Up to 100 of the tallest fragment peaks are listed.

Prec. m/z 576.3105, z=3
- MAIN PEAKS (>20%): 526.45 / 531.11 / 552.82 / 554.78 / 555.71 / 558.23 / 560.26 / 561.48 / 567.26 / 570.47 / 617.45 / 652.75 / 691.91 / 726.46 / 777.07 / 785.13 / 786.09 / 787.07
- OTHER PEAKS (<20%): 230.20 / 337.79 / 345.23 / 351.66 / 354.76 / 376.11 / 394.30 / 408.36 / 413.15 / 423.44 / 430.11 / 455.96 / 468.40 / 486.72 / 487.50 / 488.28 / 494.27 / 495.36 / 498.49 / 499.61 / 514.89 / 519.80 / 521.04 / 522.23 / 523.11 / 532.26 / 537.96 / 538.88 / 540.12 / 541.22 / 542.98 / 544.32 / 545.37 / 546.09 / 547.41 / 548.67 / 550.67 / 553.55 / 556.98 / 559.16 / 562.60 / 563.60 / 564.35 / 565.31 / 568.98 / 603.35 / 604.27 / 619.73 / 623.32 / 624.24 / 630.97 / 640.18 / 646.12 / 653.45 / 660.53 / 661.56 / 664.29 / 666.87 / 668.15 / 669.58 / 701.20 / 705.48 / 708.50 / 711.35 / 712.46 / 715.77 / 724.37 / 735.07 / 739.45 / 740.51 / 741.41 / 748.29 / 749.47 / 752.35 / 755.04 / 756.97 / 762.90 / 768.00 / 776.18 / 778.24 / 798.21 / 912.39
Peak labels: y4 = 494.27, y5 = 623.32, y6 = 752.35, y7 = 912.39, y9 2+ = 691.91, b1 = 345.23, b3 2+ = 408.36, b4 2+ = 488.28, b5 2+ = 552.82, b6 2+ = 617.45, b7 2+ = 652.75, b8 2+ = 726.46, b9 2+ = 777.07, parent-H2O 3+ = 570.47, y4 isotope = 495.36, y5 isotope = 624.24
Hits:
1. [TMT6plex]-DK[TMT6plex]IC[Carbamidomethyl]EEAFTR [99%]
Modifications: a TMT 6/10/11-plex tag on the N-terminus, a TMT 6/10/11-plex tag on K2 and carbamidomethylation on C4
Calculated mass: 1725.9126 Da
Matched intensity: 24%
Bonds covered: 8 of 9
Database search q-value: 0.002
Peptide ends: one end was not made by the enzyme
Stretches of unproven order: K2-I3

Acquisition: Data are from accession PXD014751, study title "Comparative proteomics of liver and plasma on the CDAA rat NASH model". Taxonomy: Rattus norvegicus. Sample details: strain: Han Wistar (RjHan:WI); time: 12 weeks on diet; diet: CDAA and CSAA animals mixed in one TMT plex. Proteins were digested with trypsin. Setup: Orbitrap Fusion Lumos, CID. Expect fragment mass errors of up to 0.5 m/z.